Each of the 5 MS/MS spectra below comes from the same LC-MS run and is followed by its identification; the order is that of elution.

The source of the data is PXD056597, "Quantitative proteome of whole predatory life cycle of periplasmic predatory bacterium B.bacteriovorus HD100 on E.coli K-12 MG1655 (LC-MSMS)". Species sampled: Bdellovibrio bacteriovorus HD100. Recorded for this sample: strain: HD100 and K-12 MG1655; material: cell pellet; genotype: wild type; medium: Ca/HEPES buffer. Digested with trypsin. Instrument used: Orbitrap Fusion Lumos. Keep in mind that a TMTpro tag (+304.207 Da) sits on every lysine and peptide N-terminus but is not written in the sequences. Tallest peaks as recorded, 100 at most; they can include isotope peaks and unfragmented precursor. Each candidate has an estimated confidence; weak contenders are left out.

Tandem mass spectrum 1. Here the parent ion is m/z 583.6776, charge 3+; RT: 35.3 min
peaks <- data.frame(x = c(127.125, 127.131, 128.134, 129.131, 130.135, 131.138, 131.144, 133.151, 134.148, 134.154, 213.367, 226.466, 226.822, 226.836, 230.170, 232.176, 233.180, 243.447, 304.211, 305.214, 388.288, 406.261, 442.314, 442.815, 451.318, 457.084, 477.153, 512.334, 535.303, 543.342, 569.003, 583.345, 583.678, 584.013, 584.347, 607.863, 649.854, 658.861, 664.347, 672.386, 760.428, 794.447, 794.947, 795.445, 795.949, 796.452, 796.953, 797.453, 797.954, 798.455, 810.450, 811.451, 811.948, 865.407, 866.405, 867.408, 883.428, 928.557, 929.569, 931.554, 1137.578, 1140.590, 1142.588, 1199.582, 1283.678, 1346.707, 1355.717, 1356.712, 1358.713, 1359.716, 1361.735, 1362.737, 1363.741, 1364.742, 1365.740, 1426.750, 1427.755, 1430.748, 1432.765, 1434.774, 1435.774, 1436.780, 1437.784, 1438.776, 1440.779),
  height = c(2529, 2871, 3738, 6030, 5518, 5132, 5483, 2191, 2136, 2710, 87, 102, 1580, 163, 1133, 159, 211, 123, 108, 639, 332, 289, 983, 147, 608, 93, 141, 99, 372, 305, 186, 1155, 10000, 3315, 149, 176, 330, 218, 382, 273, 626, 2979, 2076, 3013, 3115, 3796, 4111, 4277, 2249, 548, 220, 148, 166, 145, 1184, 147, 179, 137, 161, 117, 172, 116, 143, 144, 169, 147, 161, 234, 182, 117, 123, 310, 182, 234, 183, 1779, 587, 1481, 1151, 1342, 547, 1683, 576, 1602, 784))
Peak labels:
127.125: reporter ion
127.131: reporter ion
128.134: reporter ion
129.131: reporter ion
130.135: reporter ion
131.138: reporter ion
131.144: reporter ion
133.151: reporter ion
134.148: reporter ion
134.154: reporter ion
305.214: intact tag
406.261: b1
442.314: y2 2+
442.815: y2 2+ iso1
451.318: y1
535.303: b2
543.342: y4 2+
583.678: parent 3+
584.013: parent 3+ iso1
584.347: parent 3+ iso2
607.863: y5 2+
649.854: b6 2+
664.347: b3
672.386: y6 2+
866.405: b5
867.408: b5 iso1
Possible identities:
#1 TEESDKK - probable

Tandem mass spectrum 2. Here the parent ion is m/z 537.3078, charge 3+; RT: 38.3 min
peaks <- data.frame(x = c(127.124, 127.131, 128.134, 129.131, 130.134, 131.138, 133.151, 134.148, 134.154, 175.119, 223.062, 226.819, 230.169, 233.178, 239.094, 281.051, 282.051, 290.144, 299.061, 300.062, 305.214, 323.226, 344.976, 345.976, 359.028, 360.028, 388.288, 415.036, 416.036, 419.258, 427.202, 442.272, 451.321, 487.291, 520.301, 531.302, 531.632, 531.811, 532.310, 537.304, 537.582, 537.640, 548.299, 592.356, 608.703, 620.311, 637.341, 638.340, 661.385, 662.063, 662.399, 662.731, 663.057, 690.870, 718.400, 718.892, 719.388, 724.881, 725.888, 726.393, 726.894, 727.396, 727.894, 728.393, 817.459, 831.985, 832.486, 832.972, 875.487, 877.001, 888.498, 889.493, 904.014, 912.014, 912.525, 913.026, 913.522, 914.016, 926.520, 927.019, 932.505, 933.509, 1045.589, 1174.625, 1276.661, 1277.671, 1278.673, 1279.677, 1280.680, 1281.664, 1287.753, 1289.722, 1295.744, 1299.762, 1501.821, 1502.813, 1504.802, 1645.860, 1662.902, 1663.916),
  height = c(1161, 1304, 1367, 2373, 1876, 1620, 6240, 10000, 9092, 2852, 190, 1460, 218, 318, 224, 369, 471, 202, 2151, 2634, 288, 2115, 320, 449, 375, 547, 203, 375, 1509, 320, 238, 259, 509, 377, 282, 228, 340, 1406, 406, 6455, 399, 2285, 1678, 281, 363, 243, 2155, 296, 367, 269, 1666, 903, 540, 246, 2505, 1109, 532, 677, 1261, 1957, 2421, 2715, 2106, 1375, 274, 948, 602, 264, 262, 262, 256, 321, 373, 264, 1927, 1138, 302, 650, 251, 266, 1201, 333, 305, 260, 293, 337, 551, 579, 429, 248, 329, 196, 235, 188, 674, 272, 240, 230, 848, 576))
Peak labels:
127.124: reporter ion
127.131: reporter ion
128.134: reporter ion
129.131: reporter ion
130.134: reporter ion
131.138: reporter ion
133.151: reporter ion
134.148: reporter ion
134.154: reporter ion
175.119: y1
290.144: y2
305.214: intact tag
419.258: b1
427.202: y3
487.291: b6 2+
520.301: a2
531.302: parent-H2O 3+
531.632: parent-NH3 3+
531.811: y9 2+
532.310: y9 2+ iso1
537.304: parent 3+
537.640: parent 3+ iso1
548.299: b2
592.356: b8 2+
620.311: y5-NH3
637.341: y5
638.340: y5 iso1
661.385: b3
718.400: b4
817.459: b5
875.487: y7-NH3
932.505: y8-NH3
933.509: y8-NH3 iso1
1045.589: y9-NH3
1174.625: y10-NH3
Possible identities:
#1 NEIGVRPLHDR - secure

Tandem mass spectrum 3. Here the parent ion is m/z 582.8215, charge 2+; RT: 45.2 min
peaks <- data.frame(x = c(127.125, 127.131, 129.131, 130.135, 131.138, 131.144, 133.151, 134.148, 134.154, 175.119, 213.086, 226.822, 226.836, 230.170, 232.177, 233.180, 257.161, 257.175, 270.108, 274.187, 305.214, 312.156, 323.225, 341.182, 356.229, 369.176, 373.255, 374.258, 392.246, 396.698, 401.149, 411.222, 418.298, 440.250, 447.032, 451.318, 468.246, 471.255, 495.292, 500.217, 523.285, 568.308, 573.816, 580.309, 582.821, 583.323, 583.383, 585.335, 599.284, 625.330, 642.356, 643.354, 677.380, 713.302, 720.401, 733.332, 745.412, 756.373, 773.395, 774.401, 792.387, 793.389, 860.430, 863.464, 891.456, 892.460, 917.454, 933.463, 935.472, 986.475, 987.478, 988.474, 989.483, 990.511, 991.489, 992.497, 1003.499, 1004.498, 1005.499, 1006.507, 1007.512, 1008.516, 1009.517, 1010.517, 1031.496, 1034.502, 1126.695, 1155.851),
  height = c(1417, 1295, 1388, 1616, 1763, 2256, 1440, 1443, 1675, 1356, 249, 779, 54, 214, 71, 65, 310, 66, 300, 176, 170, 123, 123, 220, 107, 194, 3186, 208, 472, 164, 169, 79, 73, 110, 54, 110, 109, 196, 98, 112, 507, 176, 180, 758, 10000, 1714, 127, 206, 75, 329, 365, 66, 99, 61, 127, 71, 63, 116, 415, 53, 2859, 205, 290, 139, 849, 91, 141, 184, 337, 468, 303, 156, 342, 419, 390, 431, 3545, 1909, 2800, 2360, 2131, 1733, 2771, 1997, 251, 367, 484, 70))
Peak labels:
127.125: reporter ion
127.131: reporter ion
129.131: reporter ion
130.135: reporter ion
131.138: reporter ion
131.144: reporter ion
133.151: reporter ion
134.148: reporter ion
134.154: reporter ion
175.119: y1
213.086: internal PD
257.161: y2-NH3
270.108: internal GPD
274.187: y2
305.214: intact tag
312.156: internal PDV
356.229: y3-NH3
369.176: internal GPDV
373.255: y3
374.258: y3 iso1
392.246: b1
401.149: internal MGPD
411.222: internal PDVV
471.255: y4-NH3
495.292: a2
523.285: b2
568.308: y5-NH3
573.816: parent-H2O 2+
580.309: b3
582.821: parent 2+
583.323: parent 2+ iso1
585.335: y5
625.330: y6-NH3
642.356: y6
643.354: y6 iso1
756.373: y7-NH3
773.395: y7
774.401: y7 iso1
792.387: b5
793.389: b5 iso1
863.464: a6
891.456: b6
892.460: b6 iso1
Possible identities:
#1 SMGPDVVR - secure

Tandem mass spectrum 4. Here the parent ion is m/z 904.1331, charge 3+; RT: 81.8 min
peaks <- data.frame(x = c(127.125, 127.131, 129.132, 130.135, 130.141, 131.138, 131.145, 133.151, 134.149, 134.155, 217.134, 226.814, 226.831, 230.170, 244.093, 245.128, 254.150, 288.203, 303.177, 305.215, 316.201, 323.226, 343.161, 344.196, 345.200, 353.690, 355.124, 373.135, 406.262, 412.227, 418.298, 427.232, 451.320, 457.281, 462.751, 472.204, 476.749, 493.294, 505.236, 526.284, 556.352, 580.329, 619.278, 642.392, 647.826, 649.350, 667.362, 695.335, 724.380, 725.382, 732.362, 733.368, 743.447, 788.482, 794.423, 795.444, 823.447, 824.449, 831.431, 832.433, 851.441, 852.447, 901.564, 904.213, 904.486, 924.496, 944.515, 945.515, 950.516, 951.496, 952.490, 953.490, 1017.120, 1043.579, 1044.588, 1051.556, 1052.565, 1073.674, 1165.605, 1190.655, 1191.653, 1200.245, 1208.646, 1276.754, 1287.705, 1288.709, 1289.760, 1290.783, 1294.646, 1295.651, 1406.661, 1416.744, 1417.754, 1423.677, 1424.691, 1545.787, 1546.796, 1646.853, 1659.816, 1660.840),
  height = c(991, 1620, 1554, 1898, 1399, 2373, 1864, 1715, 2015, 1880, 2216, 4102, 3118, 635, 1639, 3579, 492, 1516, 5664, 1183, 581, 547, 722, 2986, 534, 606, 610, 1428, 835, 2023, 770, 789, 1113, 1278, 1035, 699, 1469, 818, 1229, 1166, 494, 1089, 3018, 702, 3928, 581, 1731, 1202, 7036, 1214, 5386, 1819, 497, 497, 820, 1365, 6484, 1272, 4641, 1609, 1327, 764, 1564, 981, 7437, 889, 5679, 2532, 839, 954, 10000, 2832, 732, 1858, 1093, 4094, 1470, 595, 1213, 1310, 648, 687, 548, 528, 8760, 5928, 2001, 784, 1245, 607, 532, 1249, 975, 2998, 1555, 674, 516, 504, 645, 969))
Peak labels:
127.125: reporter ion
127.131: reporter ion
129.132: reporter ion
130.135: reporter ion
130.141: reporter ion
131.138: reporter ion
131.145: reporter ion
133.151: reporter ion
134.149: reporter ion
134.155: reporter ion
217.134: internal PF-CO
244.093: internal NE
245.128: internal PF
303.177: y2
305.215: intact tag
343.161: internal EVN
344.196: internal PFV
345.200: internal PFV iso1
355.124: internal NEE-H2O
373.135: internal NEE
406.262: b1
457.281: internal PFVL
472.204: internal EVNE
493.294: b2
505.236: y4
556.352: internal PFVLV
580.329: b3
619.278: y5
649.350: b4-H2O
667.362: b4
724.380: b5
725.382: b5 iso1
732.362: y6
733.368: y6 iso1
823.447: b6
824.449: b6 iso1
831.431: y7
832.433: y7 iso1
924.496: a7
944.515: y8
945.515: y8 iso1
952.490: b7
953.490: b7 iso1
1043.579: y9
1044.588: y9 iso1
1051.556: b8
1052.565: b8 iso1
1165.605: b9
1190.655: y10
1191.653: y10 iso1
1287.705: y11
1288.709: y11 iso1
1294.646: b10
1295.651: b10 iso1
1406.661: b11-NH3
1416.744: y12
1417.754: y12 iso1
1423.677: b11
1424.691: b11 iso1
1545.787: y13
1546.796: y13 iso1
Possible identities:
#1 TSSSGVEVNEEPFVLVINSDQR - secure
Apparently also in the isolation window: VSSSEGVTVGPVLM(+15.99)GVAKPVHVLTPIASVR, 4+, precursor 903.53. Ions: y6 642.392, b5 794.423, b6 851.441, b7 950.516

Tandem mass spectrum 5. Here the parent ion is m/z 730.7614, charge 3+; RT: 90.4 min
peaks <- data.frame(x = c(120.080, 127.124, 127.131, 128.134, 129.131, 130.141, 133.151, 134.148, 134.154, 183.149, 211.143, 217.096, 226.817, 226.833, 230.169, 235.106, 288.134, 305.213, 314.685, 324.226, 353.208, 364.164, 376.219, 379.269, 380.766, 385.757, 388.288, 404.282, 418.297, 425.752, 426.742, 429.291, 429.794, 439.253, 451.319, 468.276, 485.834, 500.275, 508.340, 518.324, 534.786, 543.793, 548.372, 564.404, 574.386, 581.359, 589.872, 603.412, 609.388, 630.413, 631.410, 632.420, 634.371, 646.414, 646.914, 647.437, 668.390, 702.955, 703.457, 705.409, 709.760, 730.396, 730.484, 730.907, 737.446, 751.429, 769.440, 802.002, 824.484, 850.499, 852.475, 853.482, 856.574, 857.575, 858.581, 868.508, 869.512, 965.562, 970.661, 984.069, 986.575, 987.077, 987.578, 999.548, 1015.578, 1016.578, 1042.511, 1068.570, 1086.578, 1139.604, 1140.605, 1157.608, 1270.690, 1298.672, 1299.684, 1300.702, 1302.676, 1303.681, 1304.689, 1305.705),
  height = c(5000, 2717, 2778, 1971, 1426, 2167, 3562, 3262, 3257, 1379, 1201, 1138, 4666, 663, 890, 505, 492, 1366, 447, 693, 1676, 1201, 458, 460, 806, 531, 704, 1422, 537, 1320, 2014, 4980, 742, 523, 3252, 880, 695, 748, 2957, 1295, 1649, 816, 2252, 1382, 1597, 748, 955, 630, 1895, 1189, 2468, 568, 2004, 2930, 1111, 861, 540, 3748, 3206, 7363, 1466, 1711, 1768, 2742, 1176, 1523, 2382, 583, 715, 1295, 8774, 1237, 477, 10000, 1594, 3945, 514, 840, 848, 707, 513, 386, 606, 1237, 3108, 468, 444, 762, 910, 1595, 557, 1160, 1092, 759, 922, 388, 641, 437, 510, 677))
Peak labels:
120.080: imm. F
127.124: reporter ion
127.131: reporter ion
128.134: reporter ion
129.131: reporter ion
130.141: reporter ion
133.151: reporter ion
134.148: reporter ion
134.154: reporter ion
305.213: intact tag
324.226: internal PIL
426.742: y5 2+
439.253: internal PILD
451.319: y1
468.276: b1
508.340: y2
581.359: b2
609.388: y3
668.390: b3
737.446: y4
751.429: b4-H2O
769.440: b4
850.499: b5-H2O
852.475: y5
853.482: y5 iso1
868.508: b5
869.512: b5 iso1
965.562: y6
987.578: a6
1015.578: b6
1016.578: b6 iso1
Possible identities:
#1 YLSTVFPILDQTGK - secure